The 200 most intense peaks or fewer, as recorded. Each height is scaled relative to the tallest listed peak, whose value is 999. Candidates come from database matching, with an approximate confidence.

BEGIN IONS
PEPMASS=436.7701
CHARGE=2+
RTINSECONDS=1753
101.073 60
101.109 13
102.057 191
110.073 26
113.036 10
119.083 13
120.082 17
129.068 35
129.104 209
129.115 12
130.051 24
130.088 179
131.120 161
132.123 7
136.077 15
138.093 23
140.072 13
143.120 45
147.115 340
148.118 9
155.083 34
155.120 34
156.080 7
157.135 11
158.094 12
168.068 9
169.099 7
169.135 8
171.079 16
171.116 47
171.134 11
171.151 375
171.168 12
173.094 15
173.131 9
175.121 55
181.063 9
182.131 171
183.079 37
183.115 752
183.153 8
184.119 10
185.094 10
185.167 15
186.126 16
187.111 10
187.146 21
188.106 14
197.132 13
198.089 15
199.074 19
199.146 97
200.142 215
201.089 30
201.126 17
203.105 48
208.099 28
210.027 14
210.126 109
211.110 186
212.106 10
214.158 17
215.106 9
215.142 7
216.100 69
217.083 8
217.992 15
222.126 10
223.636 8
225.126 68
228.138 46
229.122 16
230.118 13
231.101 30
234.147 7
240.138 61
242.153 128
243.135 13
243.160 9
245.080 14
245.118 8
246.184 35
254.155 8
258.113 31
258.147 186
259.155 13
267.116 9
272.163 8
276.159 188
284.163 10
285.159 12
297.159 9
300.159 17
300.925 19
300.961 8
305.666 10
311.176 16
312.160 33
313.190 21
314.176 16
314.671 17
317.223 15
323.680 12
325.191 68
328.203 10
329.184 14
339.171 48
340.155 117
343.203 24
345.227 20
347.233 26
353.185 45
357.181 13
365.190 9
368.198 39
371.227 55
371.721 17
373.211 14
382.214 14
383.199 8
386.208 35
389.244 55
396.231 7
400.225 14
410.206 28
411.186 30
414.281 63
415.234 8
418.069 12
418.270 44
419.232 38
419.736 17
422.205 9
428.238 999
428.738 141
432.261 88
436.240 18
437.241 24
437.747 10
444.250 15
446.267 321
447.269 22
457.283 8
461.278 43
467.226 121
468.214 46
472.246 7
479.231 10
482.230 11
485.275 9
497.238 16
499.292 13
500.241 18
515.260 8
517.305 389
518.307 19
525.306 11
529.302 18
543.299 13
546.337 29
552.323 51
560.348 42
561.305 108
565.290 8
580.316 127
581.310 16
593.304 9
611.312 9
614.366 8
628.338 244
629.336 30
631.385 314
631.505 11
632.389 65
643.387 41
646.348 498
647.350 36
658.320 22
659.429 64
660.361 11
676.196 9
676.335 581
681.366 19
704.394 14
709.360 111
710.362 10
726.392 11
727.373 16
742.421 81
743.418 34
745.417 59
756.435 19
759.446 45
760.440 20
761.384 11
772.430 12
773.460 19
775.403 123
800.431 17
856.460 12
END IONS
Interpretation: LQAVNTVK
Match probability: 90%
Chemical formula: C38H69N11O12; Theoretical neutral mass: 871.5127 Da; Bond coverage: 7 of 7; Measured neutral mass: 871.526 Da; Order not shown by the fragments: none
Annotation:
m/z 147.115: y1
m/z 631.385: y6
m/z 129.104: y1-H2O
m/z 130.088: y1-NH3
m/z 242.153: b2
m/z 742.421: y7-NH3
m/z 225.126: b2-NH3
m/z 632.389: y6 13C
m/z 101.073: Q immonium
m/z 759.446: y7
m/z 461.278: y4
m/z 560.348: y5
m/z 246.184: y2
m/z 743.418: y7-NH3 13C
m/z 347.233: y3
m/z 313.190: b3
m/z 214.158: a2
m/z 444.250: y4-NH3
m/z 101.109: K immonium
m/z 148.118: y1 13C
m/z 272.163: y5-NH3++

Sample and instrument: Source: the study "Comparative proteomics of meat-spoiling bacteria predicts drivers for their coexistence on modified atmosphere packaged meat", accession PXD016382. Sample conditions: material: bacterial cells; medium: meat simulation medium; time: exponential growth phase. The protein sample was treated with trypsin for digestion. The instrument in this experiment was Q Exactive HF-X; ions were fragmented by HCD.